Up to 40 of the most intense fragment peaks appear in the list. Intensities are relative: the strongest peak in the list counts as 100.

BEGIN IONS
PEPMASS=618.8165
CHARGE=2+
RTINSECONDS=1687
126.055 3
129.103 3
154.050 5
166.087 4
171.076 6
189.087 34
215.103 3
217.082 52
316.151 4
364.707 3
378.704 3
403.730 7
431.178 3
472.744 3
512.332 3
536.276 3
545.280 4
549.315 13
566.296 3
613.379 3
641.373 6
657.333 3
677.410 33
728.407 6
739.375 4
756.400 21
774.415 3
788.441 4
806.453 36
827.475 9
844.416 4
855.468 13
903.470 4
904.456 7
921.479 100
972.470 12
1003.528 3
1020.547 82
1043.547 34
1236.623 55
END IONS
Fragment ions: 166.087 y1; 189.087 a2; 215.103 int. VD; 217.082 b2; 316.151 b3; 403.730 y6 2+; 431.178 b4; 512.332 int. KRQV; 536.276 b9 2+; 549.315 y4; 566.296 y9-H2O 2+; 677.410 y5; 788.441 y6-H2O; 806.453 y6; 844.416 b7; 903.470 y7-H2O; 904.456 y7-NH3; 921.479 y7; 972.470 b8; 1003.528 y8-NH3; 1020.547 y8; 1236.623 precursor
Likeliest peptide: SEVDEKRQVF 99%
Modified residues: none
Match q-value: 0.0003
Protein match: Dystonin (DST, Q03001)
Protein positions: 1220-1229
Observed mass: 1235.618 Da

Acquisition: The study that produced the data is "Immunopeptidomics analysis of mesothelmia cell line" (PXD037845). This sample is of Homo sapiens origin. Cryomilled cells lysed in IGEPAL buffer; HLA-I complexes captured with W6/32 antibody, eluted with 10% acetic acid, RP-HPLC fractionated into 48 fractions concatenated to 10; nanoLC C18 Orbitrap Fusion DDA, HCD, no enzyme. Note that the peptides were measured with no protease digestion. Acquisition was done on Orbitrap Fusion.